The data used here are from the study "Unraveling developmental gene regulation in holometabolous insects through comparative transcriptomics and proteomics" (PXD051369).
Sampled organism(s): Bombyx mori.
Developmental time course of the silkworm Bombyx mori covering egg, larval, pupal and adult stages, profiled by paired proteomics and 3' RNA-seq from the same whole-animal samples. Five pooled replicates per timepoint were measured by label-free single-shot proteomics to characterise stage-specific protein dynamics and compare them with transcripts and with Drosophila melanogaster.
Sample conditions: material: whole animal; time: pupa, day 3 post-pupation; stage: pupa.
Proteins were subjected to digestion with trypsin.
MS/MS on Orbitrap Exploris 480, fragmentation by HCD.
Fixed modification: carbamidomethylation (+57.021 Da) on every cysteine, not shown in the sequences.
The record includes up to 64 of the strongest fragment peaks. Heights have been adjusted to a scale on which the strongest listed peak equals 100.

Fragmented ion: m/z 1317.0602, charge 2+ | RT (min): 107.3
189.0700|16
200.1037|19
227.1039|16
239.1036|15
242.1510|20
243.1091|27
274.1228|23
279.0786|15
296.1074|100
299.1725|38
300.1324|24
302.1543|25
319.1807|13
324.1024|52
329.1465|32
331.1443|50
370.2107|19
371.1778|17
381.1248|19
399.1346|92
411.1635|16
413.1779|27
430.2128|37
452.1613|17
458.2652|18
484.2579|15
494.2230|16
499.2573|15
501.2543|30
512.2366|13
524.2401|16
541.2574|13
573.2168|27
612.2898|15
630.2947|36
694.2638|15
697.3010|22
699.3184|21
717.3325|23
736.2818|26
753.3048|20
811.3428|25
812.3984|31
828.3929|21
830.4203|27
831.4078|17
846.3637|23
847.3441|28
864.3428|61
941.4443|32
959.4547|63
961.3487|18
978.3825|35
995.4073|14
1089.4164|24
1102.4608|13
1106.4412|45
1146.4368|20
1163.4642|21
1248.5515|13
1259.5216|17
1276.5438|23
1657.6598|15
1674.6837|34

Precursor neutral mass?
M = (m/z − 1.00728) × 2 = 2632.106 Da.

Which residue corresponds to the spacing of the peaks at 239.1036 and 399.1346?
Peak-to-peak difference 160.0310; matches cysteine (C) with carbamidomethylation, residue mass 160.0306.

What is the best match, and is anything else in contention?
MGIQAESLEPEWCYQNQGLCYG
Reliability: confident

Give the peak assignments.
b2	189.0700
y2	239.1036
GIQ internal	299.1725
NQG internal	300.1324
b3	302.1543
QAE internal	329.1465
GLC internal	331.1443
GIQA internal	370.2107
y3-18	381.1248
y3	399.1346
b4	430.2128
CYQ internal	452.1613
b5	501.2543
PEWC internal	573.2168
b6-18	612.2898
b6	630.2947
y6	697.3010
b7-18	699.3184
b7	717.3325
PEWCY internal	736.2818
y7	811.3428
b8-18	812.3984
PEWCYQ internal	864.3428
b9-18	941.4443
b9	959.4547
y9	1102.4608
y13-17	1657.6598
y13	1674.6837

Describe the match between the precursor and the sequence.
Since the calculated m/z is 1317.0589, the error works out to +1.0 ppm.

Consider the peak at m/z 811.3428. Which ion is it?
m/z 811.3428 represents y7, namely the last 7 residues (NQGLCYG), charge 1+.